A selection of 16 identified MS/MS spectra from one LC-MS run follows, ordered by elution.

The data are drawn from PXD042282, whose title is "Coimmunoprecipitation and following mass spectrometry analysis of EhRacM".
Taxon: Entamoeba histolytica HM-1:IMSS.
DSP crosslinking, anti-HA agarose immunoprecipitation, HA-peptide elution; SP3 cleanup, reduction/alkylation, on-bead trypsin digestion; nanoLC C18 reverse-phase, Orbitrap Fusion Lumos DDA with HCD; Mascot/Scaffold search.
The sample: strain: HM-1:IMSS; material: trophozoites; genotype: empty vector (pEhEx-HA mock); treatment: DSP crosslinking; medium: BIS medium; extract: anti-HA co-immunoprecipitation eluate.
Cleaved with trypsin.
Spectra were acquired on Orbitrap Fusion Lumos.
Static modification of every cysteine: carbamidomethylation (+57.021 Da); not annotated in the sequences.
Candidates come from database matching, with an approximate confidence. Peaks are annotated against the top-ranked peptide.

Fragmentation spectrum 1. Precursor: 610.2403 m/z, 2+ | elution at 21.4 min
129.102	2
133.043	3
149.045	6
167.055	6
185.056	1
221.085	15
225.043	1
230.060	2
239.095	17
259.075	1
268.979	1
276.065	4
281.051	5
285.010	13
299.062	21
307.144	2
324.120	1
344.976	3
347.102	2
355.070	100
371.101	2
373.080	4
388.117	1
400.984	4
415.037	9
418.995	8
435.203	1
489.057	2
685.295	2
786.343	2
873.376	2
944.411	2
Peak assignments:
b2 276.07
a1 133.04
y7 873.38
y6 786.34
b3 347.10
y8 944.41
y5 685.30
y2 307.14
y1-H2O 129.10
y3 435.20
Interpretation: CDASTSYQCK (confidence 0.90)

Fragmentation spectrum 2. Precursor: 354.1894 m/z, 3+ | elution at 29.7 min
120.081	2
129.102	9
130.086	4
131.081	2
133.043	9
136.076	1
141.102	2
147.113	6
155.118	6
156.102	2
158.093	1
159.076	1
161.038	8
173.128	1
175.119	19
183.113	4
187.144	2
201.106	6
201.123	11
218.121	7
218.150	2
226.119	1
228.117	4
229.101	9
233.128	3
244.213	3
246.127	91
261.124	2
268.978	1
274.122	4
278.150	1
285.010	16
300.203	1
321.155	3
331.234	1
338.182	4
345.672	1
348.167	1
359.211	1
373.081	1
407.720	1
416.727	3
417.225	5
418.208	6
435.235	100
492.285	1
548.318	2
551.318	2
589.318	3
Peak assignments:
a2 201.12
y1-H2O 129.10
y1 147.11
y1-NH3 130.09
y5 589.32
y7²⁺ 416.73
y2 218.15
y7³⁺ 278.15
y3 331.23
y7-H2O²⁺ 407.72
y6²⁺ 359.21
Interpretation: DIDKEELAK (confidence 0.90)

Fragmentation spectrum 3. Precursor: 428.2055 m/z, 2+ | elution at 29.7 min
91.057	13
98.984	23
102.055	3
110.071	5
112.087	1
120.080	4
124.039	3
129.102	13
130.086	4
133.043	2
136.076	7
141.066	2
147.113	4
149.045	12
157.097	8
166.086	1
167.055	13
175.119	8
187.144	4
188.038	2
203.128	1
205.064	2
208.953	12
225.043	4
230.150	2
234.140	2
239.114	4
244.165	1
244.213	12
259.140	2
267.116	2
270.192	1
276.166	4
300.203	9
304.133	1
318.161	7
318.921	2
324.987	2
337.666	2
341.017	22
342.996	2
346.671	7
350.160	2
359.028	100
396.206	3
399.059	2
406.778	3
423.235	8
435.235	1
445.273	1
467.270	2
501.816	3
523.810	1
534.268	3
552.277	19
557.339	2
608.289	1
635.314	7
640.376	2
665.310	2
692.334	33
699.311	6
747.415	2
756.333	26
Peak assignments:
y6-CH4SO 692.33
y6 756.33
y4 552.28
a2 129.10
y1 175.12
y3 423.24
b2 157.10
y5-CH4SO²⁺ 318.16
y5-CH4SO 635.31
y5 699.31
y2 276.17
imm(F) 120.08
prec-CH4SO²⁺ 396.21
y4-H2O 534.27
imm(E) 102.06
y5²⁺ 350.16
y2-NH3 259.14
imm(R-NH3) 112.09
b3 304.13
Interpretation: VGM[Oxidation]EFTR (confidence 0.99)

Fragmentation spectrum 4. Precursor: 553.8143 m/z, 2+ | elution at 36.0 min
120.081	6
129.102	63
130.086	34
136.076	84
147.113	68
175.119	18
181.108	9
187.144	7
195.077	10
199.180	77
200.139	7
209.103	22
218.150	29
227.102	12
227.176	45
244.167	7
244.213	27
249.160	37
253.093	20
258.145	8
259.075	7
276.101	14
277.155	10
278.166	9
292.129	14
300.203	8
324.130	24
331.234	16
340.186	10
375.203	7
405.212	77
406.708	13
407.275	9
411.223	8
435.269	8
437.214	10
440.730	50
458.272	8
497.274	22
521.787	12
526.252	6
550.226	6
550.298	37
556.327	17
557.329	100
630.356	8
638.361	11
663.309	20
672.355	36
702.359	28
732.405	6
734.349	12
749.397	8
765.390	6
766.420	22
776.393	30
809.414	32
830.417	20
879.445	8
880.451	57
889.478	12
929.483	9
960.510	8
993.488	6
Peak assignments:
y5 557.33
a2 199.18
y7²⁺ 405.21
y1 147.11
y1-H2O 129.10
y8 880.45
y8²⁺ 440.73
b2 227.18
b5 550.30
y6 672.36
y1-NH3 130.09
y7 809.41
b7 776.39
y2 218.15
internal AHD 324.13
y9²⁺ 497.27
internal AH 209.10
internal HD 253.09
y3 331.23
internal PE 227.10
b8 889.48
internal LAHD 437.21
internal PEL 340.19
internal AH-CO 181.11
a4 407.28
internal PELA 411.22
b4 435.27
b9 960.51
y2-H2O 200.14
Interpretation: LLAHDPELAK (confidence 0.99)

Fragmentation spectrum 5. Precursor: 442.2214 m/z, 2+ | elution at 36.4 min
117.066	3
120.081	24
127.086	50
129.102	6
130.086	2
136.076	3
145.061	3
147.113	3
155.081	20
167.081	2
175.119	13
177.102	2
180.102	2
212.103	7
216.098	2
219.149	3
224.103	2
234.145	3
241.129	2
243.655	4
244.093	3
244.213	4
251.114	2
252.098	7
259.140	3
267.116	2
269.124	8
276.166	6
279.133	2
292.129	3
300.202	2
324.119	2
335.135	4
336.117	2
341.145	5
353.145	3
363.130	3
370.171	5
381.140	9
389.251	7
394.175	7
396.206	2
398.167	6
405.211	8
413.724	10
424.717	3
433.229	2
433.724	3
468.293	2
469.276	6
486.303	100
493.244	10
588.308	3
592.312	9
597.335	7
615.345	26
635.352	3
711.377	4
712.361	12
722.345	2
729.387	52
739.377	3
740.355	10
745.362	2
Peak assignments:
imm(F) 120.08
y4 493.24
y5 592.31
y3 394.18
y1-H2O 129.10
y2 234.15
y1 147.11
y6 739.38
b3 292.13
a2 117.07
b2 145.06
y1-NH3 130.09
Interpretation: SGFVVCSK (confidence 0.90)

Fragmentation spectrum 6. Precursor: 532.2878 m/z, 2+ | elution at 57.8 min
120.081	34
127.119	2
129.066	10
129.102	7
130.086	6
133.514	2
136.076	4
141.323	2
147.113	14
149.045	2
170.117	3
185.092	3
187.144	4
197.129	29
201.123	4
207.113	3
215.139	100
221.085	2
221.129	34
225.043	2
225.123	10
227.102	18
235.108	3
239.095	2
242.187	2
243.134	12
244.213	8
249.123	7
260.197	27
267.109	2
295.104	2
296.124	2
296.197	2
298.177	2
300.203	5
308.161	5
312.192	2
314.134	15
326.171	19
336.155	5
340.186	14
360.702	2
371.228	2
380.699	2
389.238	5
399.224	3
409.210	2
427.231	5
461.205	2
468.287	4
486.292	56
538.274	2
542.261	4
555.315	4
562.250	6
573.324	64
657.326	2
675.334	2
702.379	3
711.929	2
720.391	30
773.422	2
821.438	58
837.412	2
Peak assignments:
a2 215.14
y5 573.32
y7 821.44
y4 486.29
imm(F) 120.08
internal TF-CO 221.13
y6 720.39
y2 260.20
b3-H2O 326.17
internal PE 227.10
internal SPE 314.13
internal PEI 340.19
y1 147.11
b2 243.13
b2-H2O 225.12
internal TF 249.12
y1-H2O 129.10
y1-NH3 130.09
internal TFS 336.16
y3 389.24
y5-H2O 555.32
internal FS 235.11
y6-H2O 702.38
internal SP 185.09
internal FS-CO 207.11
y2-H2O 242.19
y3-H2O 371.23
internal SPE-H2O 296.12
b6 675.33
y6²⁺ 360.70
internal FSPE 461.21
b6-H2O 657.33
Interpretation: EITFSPEIK (confidence 0.99)

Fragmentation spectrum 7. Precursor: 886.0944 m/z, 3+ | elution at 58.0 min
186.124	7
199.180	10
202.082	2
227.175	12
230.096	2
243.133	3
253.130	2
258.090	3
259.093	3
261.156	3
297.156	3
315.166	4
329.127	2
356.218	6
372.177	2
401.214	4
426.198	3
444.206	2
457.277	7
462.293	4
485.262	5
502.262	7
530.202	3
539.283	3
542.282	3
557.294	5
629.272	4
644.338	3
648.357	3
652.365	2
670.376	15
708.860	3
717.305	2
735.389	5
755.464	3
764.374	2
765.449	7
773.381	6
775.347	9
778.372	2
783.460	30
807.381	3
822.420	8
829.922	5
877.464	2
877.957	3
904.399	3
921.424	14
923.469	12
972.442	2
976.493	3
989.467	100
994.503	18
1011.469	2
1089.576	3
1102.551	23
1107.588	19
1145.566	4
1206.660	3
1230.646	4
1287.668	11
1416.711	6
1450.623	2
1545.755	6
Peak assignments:
y11 1107.59
y10 994.50
b8 921.42
y9 923.47
b14²⁺ 775.35
y8 822.42
y7 735.39
internal PCASNV 629.27
y4 462.29
b8-NH3 904.40
internal PCASN 530.20
b7 807.38
y12 1206.66
y10-H2O 976.49
y6 648.36
y11-H2O 1089.58
b13-NH3²⁺ 717.31
b13 1450.62
internal PCA 329.13
Interpretation: KVGTCNFNPCASNVLATSSADTTIK (confidence 0.90)
Apparently also in the isolation window: ILEEGKIPNFETPER [z=2] - b2 227.18, b3 356.22, y3 401.21, b4 485.26, y4 502.26, b5 542.28, b6 670.38, y6 778.37, b7 783.46, y8 989.47, y9 1102.55, y10 1230.65, y11 1287.67, y12 1416.71, y13 1545.76

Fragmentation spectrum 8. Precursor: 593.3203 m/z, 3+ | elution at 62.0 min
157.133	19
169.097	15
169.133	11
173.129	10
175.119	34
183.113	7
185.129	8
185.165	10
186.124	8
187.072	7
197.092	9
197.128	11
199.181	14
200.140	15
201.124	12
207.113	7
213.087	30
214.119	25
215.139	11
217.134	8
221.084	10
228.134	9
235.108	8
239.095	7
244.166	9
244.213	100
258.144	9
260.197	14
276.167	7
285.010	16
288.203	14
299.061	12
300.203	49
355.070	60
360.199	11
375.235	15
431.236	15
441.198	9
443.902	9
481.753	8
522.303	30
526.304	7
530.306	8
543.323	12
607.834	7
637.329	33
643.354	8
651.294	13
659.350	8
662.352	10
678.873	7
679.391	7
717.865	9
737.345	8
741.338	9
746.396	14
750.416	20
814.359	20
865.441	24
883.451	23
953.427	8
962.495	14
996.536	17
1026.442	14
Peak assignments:
b2 214.12
y7-H2O 865.44
y7 883.45
y8 996.54
y6 746.40
y2 260.20
y11²⁺ 662.35
b2-NH3 197.09
y12-NH3²⁺ 717.87
a2 186.12
Interpretation: VNLQNNVIHLDEEIK (confidence 0.90)

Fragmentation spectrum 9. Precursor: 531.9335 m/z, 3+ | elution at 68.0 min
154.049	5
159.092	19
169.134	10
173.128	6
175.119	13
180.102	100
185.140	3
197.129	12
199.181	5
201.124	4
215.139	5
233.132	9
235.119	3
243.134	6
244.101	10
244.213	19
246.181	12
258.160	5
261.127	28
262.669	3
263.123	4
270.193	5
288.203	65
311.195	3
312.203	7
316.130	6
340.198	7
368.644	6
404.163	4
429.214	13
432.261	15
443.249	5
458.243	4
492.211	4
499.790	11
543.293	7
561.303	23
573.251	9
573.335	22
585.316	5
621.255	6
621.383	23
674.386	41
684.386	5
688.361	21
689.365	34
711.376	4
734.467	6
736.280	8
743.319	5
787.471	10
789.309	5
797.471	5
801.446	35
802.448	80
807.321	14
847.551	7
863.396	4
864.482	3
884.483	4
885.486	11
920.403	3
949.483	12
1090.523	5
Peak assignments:
y5 674.39
y4 561.30
imm(W) 159.09
y3 432.26
b7 807.32
internal LEW 429.21
y2 246.18
y6 787.47
b10-NH3²⁺ 573.25
b6 736.28
y4-H2O 543.29
b5 621.26
b6²⁺ 368.64
b7-CH4SO 743.32
b7-H2O 789.31
b4 492.21
b7²⁺ 404.16
b8 920.40
Interpretation: SM[Oxidation]KEEDALLEWVK (confidence 0.99)

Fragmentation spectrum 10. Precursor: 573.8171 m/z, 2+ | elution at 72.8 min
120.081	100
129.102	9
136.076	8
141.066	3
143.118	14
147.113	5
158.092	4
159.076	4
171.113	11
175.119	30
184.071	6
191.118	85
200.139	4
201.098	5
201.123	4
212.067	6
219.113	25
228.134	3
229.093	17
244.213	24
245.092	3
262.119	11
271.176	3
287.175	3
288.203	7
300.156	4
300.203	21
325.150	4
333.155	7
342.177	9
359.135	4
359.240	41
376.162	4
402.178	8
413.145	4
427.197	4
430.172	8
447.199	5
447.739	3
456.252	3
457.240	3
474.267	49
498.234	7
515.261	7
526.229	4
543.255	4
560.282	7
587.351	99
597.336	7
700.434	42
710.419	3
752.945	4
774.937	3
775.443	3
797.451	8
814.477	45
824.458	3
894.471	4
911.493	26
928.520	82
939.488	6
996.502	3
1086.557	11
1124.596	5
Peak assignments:
imm(F) 120.08
y5 587.35
a2 191.12
y8 928.52
y4 474.27
y7 814.48
y6 700.43
y3 359.24
y1 175.12
y8-NH3 911.49
b2 219.11
internal NN 229.09
internal FN 262.12
internal NNL 342.18
b4-NH3 430.17
y7-NH3 797.45
y2 288.20
b3 333.16
b5 560.28
b4 447.20
internal NN-CO 201.10
internal FNN 376.16
internal NL-CO 200.14
b5-NH3 543.26
internal LDA 300.16
y1-NH3 158.09
internal NL 228.13
y4-H2O 456.25
y2-NH3 271.18
y4-NH3 457.24
Interpretation: AFNNLLDAIR (confidence 0.99)

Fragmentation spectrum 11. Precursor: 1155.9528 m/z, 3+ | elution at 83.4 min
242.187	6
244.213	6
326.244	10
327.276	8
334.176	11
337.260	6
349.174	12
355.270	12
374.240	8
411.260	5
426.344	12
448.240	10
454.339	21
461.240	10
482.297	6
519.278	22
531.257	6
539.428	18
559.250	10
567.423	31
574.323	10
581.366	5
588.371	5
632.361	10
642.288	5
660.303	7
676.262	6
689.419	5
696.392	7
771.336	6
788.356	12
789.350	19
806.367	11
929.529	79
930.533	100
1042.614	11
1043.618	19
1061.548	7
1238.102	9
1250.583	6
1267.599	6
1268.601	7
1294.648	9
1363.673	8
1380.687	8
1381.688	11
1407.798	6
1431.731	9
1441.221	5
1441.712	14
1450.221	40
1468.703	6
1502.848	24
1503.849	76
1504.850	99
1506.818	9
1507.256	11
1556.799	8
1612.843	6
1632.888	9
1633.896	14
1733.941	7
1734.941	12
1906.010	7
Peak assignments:
y25²⁺ 1450.22
b5 567.42
b4 454.34
a5 539.43
y25-NH3²⁺ 1441.71
b3 355.27
a4 426.34
internal IIV 326.24
y21²⁺ 1238.10
y12 1431.73
y22²⁺ 1294.65
a3 327.28
y3 374.24
y9 1061.55
b2 242.19
b3-H2O 337.26
y28²⁺ 1612.84
y6 689.42
y25-H2O²⁺ 1441.22
y5 588.37
Interpretation: KIIVIPVDLPHTHDDDLIEQLENETTLNIK (confidence 0.90)
Apparently also in the isolation window: IGYAGNTEPSYLIPSLIAVDSK [z=2] - b3 334.18, y3 349.17, y4 448.24, y5 519.28, y6 632.36, b8 806.37, y9 929.53, y10 1042.61, y14 1502.85

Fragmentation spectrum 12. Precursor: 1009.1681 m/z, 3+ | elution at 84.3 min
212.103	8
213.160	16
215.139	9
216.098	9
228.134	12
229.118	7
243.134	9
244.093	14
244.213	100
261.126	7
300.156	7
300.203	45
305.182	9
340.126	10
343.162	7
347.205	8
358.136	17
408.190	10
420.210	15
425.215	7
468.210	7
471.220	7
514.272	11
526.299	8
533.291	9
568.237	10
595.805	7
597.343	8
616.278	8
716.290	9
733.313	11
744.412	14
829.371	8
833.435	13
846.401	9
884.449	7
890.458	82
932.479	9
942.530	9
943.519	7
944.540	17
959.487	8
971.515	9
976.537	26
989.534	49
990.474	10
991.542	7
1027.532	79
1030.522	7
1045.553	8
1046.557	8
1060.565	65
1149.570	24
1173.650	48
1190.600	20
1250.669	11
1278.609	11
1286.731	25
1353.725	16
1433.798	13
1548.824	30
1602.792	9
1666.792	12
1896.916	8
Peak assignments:
y9 1027.53
y20²⁺ 1149.57
y10 1190.60
b2 213.16
y6 744.41
y14 1666.79
y9²⁺ 514.27
y14-CH4SO 1602.79
b10 isotope 1046.56
y3 347.21
b10 1045.55
y5 597.34
y10²⁺ 595.81
Interpretation: VLLNCAGVFASQVSEM[Oxidation]LYPADFHITAR (confidence 0.90)
Apparently also in the isolation window: ENNIDFLLAVGGGSVIDGTK [z=2] - b2 244.09, y3 305.18, b3 358.14, y4 420.21, b4 471.22, y5 533.29, b6 733.31, y9 833.44, b7 846.40, y10 890.46, b8 959.49, y11 989.53, b9 1030.52, y12 1060.57, y13 1173.65, y14 1286.73, y15 1433.80, y16 1548.82

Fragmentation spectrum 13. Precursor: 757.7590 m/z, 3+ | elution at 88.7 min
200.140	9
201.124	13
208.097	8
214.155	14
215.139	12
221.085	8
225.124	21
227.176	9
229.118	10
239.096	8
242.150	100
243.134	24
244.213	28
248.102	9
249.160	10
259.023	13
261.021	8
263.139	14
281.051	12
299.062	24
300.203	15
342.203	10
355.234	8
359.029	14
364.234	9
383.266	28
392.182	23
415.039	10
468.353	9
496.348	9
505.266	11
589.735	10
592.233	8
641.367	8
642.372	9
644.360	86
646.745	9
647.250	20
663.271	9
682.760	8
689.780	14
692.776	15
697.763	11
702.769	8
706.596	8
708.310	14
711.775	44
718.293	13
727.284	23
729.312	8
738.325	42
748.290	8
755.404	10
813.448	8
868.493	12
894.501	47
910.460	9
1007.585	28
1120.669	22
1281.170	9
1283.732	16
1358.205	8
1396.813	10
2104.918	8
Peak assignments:
b2 242.15
y6 644.36
y8 894.50
y9 1007.59
internal YLD 392.18
y10 1120.67
b2-NH3 225.12
y11 1283.73
a2 214.16
internal YLDL 505.27
internal LDL 342.20
y12 1396.81
internal IIH 364.23
y11²⁺ 642.37
b3 355.23
Interpretation: LQLEYLDLYIIHIPLTADK (confidence 0.90)

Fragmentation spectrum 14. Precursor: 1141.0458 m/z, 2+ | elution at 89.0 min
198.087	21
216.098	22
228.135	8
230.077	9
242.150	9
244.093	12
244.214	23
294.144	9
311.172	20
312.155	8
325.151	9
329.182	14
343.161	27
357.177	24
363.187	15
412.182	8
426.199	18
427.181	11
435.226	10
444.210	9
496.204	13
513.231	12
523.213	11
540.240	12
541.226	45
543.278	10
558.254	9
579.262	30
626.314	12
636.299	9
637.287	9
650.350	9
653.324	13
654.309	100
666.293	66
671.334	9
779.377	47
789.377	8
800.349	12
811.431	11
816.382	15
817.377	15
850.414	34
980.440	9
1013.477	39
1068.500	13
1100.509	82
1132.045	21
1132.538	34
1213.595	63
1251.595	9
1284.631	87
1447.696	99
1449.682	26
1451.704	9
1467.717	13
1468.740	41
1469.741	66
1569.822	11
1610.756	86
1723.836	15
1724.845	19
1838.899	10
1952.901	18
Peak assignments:
b6-NH3 654.31
y13 1447.70
y12 1284.63
y14 1610.76
y10 1100.51
y6 666.29
y11 1213.60
y7 779.38
b5-NH3 541.23
y9 1013.48
y8 850.41
prec-NH3²⁺ 1132.54
y5 579.26
internal LDN 343.16
b2 216.10
b2-H2O 198.09
prec-H2O²⁺ 1132.05
b3-H2O 311.17
y15 isotope 1724.85
b4-H2O 426.20
y17 1952.90
b7-NH3 817.38
y3 363.19
y15 1723.84
b7-H2O 816.38
b3 329.18
b9 1068.50
b6-H2O 653.32
b5-H2O 540.24
b4-NH3 427.18
internal YALS 435.23
internal DN 230.08
b5 558.25
b11-NH3 1251.60
b6 671.33
b8-NH3 980.44
b4 444.21
internal NL 228.14
b3-NH3 312.16
Interpretation: QSLDNLYYALSYALSSESEK (confidence 0.99)

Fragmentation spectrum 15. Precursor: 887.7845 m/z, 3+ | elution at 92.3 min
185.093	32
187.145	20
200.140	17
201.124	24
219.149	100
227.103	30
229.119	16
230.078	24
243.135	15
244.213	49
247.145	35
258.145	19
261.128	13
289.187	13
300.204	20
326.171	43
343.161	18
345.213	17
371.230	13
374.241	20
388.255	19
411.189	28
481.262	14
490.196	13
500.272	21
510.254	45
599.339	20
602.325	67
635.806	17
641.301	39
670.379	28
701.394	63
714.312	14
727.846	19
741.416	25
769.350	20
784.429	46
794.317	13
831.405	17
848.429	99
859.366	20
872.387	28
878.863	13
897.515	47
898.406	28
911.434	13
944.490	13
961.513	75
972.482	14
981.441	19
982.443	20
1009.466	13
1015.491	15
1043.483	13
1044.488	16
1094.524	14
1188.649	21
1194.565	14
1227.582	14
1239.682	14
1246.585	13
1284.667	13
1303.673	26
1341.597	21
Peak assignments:
a2 219.15
y7 848.43
y8 961.51
y5 602.33
y6 701.39
y8-CH4SO 897.52
y7-CH4SO 784.43
internal PSPEV 510.25
internal PEV 326.17
internal PSPEVM 641.30
b2 247.15
internal PSPE 411.19
y11 1303.67
y10 1188.65
y3 374.24
internal IDN 343.16
y7-NH3 831.41
b9 1015.49
y8²⁺ 481.26
b11-H2O 1227.58
internal PEVMQE 714.31
y8-NH3 944.49
internal MQET 490.20
Interpretation: VFPSPEVMQETIDNLLM[Oxidation]VNNNLK (confidence 0.90)

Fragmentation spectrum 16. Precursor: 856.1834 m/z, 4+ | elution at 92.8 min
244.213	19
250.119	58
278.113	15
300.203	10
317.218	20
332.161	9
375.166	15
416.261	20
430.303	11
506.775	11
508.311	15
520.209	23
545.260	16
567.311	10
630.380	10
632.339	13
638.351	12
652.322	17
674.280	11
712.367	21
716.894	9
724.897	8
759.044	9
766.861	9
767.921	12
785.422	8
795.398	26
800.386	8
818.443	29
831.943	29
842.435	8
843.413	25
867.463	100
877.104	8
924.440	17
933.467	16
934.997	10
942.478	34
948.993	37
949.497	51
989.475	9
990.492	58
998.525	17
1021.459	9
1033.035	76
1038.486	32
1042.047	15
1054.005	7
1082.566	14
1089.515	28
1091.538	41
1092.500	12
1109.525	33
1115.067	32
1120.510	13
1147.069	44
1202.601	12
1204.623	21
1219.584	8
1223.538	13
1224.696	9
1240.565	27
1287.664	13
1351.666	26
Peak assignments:
b17²⁺ 867.46
b20-H2O²⁺ 1033.04
b18²⁺ isotope 949.50
b18²⁺ 948.99
y10 1109.53
y9 1038.49
b16²⁺ 831.94
y11 1240.57
y7 795.40
y4 416.26
y8 924.44
b19²⁺ 998.53
b20²⁺ 1042.05
b21-H2O²⁺ 1082.57
y11-NH3 1223.54
y6 632.34
y10-NH3 1092.50
b10²⁺ 506.78
b12 1224.70
b14²⁺ 716.89
y9-NH3 1021.46
Interpretation: RAIADTGLDVLVHATEAYVSVMANEYTDGLAR (confidence 0.90)